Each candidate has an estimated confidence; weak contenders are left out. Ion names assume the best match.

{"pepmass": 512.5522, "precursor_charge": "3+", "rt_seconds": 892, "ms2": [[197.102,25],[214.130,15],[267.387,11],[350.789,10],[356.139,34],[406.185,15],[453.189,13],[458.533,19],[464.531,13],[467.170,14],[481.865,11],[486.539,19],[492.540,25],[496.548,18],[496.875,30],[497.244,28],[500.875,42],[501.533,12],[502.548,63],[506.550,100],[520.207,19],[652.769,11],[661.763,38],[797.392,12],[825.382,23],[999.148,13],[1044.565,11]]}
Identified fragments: none
Match: unassigned

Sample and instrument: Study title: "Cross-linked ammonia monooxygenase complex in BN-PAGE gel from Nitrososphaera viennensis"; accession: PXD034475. Sample source (organism): Nitrososphaera viennensis EN76. Recorded for this sample: strain: EN76; material: membrane protein complex (ammonia monooxygenase band); treatment: DSSO cross-linking; medium: freshwater medium with ammonium chloride and pyruvate, continuous culture; extract: DDM membrane extract, BN-PAGE band 7. The proteins were cleaved with trypsin. Acquisition details: instrument Q Exactive HF, fragmentation HCD.